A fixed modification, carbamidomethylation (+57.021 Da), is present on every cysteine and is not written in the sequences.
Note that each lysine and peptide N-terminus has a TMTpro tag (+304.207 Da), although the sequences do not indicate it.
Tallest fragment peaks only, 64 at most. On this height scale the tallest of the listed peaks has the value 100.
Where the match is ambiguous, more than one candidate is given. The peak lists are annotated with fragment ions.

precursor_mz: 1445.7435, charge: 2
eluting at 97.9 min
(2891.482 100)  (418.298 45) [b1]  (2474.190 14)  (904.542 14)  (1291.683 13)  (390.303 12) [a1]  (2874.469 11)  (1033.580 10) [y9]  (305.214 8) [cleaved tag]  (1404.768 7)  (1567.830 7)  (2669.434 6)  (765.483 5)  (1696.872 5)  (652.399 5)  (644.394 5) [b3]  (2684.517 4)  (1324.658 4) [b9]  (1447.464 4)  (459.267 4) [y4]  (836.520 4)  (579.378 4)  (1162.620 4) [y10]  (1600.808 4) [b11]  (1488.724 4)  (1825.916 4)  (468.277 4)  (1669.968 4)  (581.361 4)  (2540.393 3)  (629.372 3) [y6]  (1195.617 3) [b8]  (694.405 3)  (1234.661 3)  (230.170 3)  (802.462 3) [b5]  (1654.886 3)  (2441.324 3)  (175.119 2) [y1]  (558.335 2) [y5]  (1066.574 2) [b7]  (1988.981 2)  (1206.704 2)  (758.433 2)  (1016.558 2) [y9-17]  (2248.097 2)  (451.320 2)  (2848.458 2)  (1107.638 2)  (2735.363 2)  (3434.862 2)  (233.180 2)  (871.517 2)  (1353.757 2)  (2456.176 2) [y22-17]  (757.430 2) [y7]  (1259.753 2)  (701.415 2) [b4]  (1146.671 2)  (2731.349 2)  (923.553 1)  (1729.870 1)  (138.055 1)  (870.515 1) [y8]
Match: LPEGTTYEEYLGAEYLQAVGNIR
ID confidence: 0.99
Lower-ranked matches: none
Formula: C124[13C]7H201N29[15N]2O42
Calculated monoisotopic mass: 2889.4721 Da
Explained intensity: 31%
Bonds covered: 16 of 22
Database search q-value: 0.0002

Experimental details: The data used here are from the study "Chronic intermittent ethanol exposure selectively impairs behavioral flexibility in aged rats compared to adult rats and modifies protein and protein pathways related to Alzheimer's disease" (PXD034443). The sample comes from Rattus norvegicus. Recorded for this sample: material: hippocampus; time: aged (70 weeks old at start); tmt mix: ethanol gavage and water gavage rats; fraction: 22. Protease: trypsin. Spectra were acquired on Q Exactive HF.